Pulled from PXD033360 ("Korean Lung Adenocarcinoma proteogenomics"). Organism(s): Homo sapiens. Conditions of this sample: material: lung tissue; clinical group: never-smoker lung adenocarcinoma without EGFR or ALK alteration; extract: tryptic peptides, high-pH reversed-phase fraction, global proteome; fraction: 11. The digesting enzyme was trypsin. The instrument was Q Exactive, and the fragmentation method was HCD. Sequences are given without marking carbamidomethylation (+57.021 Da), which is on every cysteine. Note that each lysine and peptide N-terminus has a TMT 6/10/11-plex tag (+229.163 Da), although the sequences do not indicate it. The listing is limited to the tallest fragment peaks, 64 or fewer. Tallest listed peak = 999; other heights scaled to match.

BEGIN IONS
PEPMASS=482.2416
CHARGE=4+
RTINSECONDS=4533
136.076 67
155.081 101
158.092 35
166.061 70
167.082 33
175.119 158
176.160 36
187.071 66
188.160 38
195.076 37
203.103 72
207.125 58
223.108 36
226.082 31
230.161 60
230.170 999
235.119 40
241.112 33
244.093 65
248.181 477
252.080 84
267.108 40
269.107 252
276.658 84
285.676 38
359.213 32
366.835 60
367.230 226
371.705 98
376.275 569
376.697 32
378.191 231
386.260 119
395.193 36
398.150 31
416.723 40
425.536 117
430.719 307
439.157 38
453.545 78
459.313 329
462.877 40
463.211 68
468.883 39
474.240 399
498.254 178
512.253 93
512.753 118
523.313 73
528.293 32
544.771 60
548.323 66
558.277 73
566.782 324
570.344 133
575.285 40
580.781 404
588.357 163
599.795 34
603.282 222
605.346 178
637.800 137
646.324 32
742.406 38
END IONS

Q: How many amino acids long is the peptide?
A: Length: 11 residues.

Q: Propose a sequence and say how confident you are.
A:
* EDETRYHNEM[Oxidation]K - secure

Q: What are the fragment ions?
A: y1 = 376.28 | y2 = 523.31 | b1 = 359.21 | b2 = 474.24 | b3 = 603.28 | b5^2 = 430.72 | b6^2 = 512.25 | b7^2 = 580.78 | b8^2 = 637.80 | b8^3 = 425.54 | y2-CH4SO = 459.31 | y3-CH4SO = 588.36 | a3 = 575.29 | internal-TRYH = 558.28 | imm Y = 136.08 | whole tag = 230.17 | b6^2 iso1 = 512.75